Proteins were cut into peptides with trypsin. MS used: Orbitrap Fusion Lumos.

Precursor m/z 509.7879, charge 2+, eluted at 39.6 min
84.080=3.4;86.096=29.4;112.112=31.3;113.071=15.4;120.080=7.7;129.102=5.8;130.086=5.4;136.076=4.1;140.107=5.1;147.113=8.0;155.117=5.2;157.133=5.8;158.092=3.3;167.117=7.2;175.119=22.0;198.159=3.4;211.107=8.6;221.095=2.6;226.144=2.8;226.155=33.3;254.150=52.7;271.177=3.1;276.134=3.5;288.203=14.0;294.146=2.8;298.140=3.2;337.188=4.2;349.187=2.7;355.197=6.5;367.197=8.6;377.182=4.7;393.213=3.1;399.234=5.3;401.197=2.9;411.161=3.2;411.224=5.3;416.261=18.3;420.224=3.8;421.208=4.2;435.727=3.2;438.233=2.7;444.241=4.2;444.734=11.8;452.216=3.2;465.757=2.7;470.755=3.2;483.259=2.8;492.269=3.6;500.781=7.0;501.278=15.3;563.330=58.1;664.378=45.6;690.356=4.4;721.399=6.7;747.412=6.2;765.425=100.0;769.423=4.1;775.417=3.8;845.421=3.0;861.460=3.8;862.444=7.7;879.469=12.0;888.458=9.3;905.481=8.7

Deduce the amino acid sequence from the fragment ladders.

From precursor m/z 509.7879 and charge 2+, the neutral mass comes to 1017.561 Da.

The y ladder begins at 19.018 (water plus a proton) and is read from the C-terminus:
y1 175.119: +156.101 = R
y2 288.203: +113.084 = L/I
y3 416.261: +128.058 = Q
y4 563.330: +147.069 = F
y5 664.378: +101.048 = T
y6 765.425: +101.047 = T
y7 879.469: +114.044 = N
Interval from the last y ion to the full peptide (MH+): 139.10 = L/I with the terminal +26.02

b-ion series, N-terminus onward, starting at 1.007 (a proton):
b1 140.107: +139.100 = L/I with the terminal +26.02
b2 254.150: +114.043 = N
b3 355.197: +101.047 = T

Match = [+26.0157]-LNTTFQLR, mass (calc.) = 1017.561 Da. The ladders do not distinguish L from I.

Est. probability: 85%
Peak assignments: 765.425 is y6+, 563.330 is y4+, 254.150 is b2+, 664.378 is y5+, 226.155 is a2+, 112.112 is a1+, 86.096 is imm. L/I, 175.119 is y1+, 416.261 is y3+, 501.278 is precursor-NH3++, 288.203 is y2+, 879.469 is y7+, 862.444 is y7-NH3+, 120.080 is imm. F, 500.781 is precursor-H2O++, 355.197 is b3+, 747.412 is y6-H2O+, 399.234 is y3-NH3+, 140.107 is b1+, 377.182 is internal-TFQ, 337.188 is b3-H2O+, 861.460 is y7-H2O+, 276.134 is internal-FQ, 158.092 is y1-NH3+, 271.177 is y2-NH3+, 438.233 is b4-H2O+